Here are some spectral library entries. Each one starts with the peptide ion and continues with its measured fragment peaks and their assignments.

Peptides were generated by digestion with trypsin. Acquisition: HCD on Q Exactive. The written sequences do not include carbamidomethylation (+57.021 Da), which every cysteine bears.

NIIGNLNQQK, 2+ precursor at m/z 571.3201
110.071 4
120.080 5
129.102 11 y1-H2O
130.086 3 y1-NH3
136.075 4
141.101 8
143.117 2 int. IG-CO
147.112 4 y1
155.117 12
159.076 2
169.096 2
169.132 2
171.112 2 int. IG
172.070 3 int. GN
173.128 2
175.118 3
183.112 17
185.164 2
187.107 2
197.128 2
199.181 1
200.138 100 a2
201.122 3
205.096 2
226.081 2
228.133 32 b2
229.117 4
240.133 8
243.109 2 int. NQ
244.165 2
257.161 4 y2-H2O
258.143 5 y2-NH3
262.118 2
267.000 13
268.998 6
275.170 3 y2
285.010 2
285.155 5 int. IGN
291.165 3
325.857 3
341.217 4 b3
366.895 7
369.175 2
385.218 4 y3-H2O
386.201 5 y3-NH3
387.187 3
403.230 2 y3
487.286 7
488.283 2
500.244 3 y4-NH3
517.271 6 y4
527.254 2
527.326 3
606.288 2
630.352 3 y5
655.376 8
744.391 3 y6
779.382 2
784.385 3 y7-NH3
801.417 21 y7
897.472 3 y8-NH3
900.394 2
914.502 16 y8
1037.552 2
How sure: 0.99

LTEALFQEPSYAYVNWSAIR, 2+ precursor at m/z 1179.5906
101.072 9 Q immonium
120.081 62 F immonium
136.076 8 Y immonium
159.092 10 W immonium
165.103 9
175.119 32 y1
185.093 8 int. PS
185.128 14 int. AL
187.144 21 a2
197.128 40 b2-H2O
201.087 33 int. EA
213.087 17 int. TE-H2O
215.139 47 b2
231.097 28 int. TE
233.164 11 int. LF-CO
240.098 11 int. QE-H2O
241.082 11
258.108 29 int. QE
261.159 18 int. LF
268.166 9
276.134 45 int. FQ
284.124 26 int. TEA-H2O
288.203 10 y2
302.134 90 int. TEA
314.170 22 int. EAL
326.170 45 b3-H2O
332.197 9 int. ALF
344.181 25 b3
359.238 12 y3
370.196 12
371.192 15
387.223 22 a4
388.151 10
389.218 12 int. LFQ
397.208 49 b4-H2O
405.175 18 int. FQE
415.218 81 b4
443.226 11
446.273 26 y4
473.239 9
483.280 15
499.246 8
500.307 18 a5
510.292 26 b5-H2O
517.266 15
518.263 11 int. LFQE
526.254 13
528.303 26 b5
544.275 29
562.286 11
589.297 10
630.351 12
632.350 19 y5
657.360 25 b6-H2O
672.330 8
746.391 37 y6
845.457 21 y7
1008.525 21 y8
1079.560 17 y9
1080.551 13
1305.619 10
1426.710 100 y12
1555.744 21 y13
1683.766 9
How sure: 0.99

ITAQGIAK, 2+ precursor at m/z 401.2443
101.071 8 Q immonium
102.055 5
110.071 24
119.049 5
120.080 16
129.065 3
129.102 17 y1-H2O
130.086 10 y1-NH3
136.075 100
136.086 4
142.122 14
145.097 11
147.112 12 y1
158.092 4
159.075 4
173.091 9
173.127 3
175.118 16
186.087 4
187.143 25 a2
197.127 6 b2-H2O
200.102 5
204.133 4
215.138 5 b2
218.148 11 y2
226.154 4
235.143 47
240.096 3
242.151 3 int. GIA
244.164 9
245.123 4
254.148 3
257.123 11 int. AQG
258.144 5
262.150 79
263.136 3
276.157 4
299.170 3 int. QGI
340.159 4
342.211 6
348.165 7
358.170 6 int. TAQG
361.182 3
370.206 3 int. AQGI
377.177 4
387.185 3
388.253 9 y4
418.203 7
426.232 3
436.218 3
443.261 4 a5
453.247 3 b5-H2O
471.252 3 b5
499.284 5 y5-NH3
505.234 19
513.562 3
516.309 4 y5
517.293 5
540.237 20
586.311 4
587.349 21 y6
630.377 3
639.300 8
688.395 24 y7
How sure: 0.99

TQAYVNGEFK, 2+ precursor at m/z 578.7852
101.071 13 Q immonium
102.055 6 E immonium
110.071 18
119.081 100
120.080 54 F immonium
129.065 9
129.102 63 y1-H2O
130.086 26 y1-NH3
136.075 71 Y immonium
143.117 10
147.112 44 y1
149.045 7
155.080 6
157.097 5
167.055 12
172.071 8 int. NG
173.128 10
175.118 10
178.049 9
183.076 7
183.112 6
185.163 16
186.086 7
186.123 10
187.070 5 int. GE
187.107 9
195.075 48
201.123 27
202.117 7 a2
204.133 54
207.112 11 int. AY-CO
212.102 13 b2-H2O
213.086 10 b2-NH3
213.159 12
229.117 24
230.113 95 b2
235.107 13 int. AY
235.144 7
244.165 7
260.196 6
267.115 7
271.138 6 int. VNG
276.169 5 y2-H2O
294.180 34 y2
301.112 11 int. NGE
301.149 30 b3
351.201 51
376.186 5
405.210 6 y3-H2O
418.994 8
422.728 7
464.283 12
475.000 10
480.246 17 y4
519.253 10 y9-H2O++
581.268 10
594.286 30 y5
693.353 24 y6
694.346 5
767.327 11
844.440 7
856.406 21
910.417 5
927.451 44 y8
How sure: 0.99

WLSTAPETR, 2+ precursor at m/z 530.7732
110.071 42
120.081 7
129.102 23
130.064 24
130.086 14
132.080 17
136.075 7
141.102 5
143.117 5
144.080 8
147.112 22
158.092 7 y1-NH3
159.091 58 W immonium
166.060 16
170.059 25
171.076 6
175.118 23 y1
178.133 8
183.112 6
185.164 5
186.123 5
187.085 17
199.107 5
200.142 34
214.118 5
216.097 6
221.102 7
223.155 17
227.102 7
227.154 15
228.133 6
234.122 16
242.113 5
249.097 10
251.149 47
255.148 64
272.174 74 a2
276.165 35 y2
283.142 10
291.165 6
300.169 10 b2
305.180 5
324.169 7
352.162 5
364.232 7
387.200 5 b3
462.208 5
473.760 7
485.232 16 y4-NH3
502.259 24 y4
548.301 5
561.281 6
573.295 11 y5
574.327 12
674.343 18 y6
687.416 9
695.368 7
696.375 8
699.336 5
743.369 5 y7-H2O
761.374 100 y7
770.441 6
808.458 9
874.455 19 y8
How sure: 0.99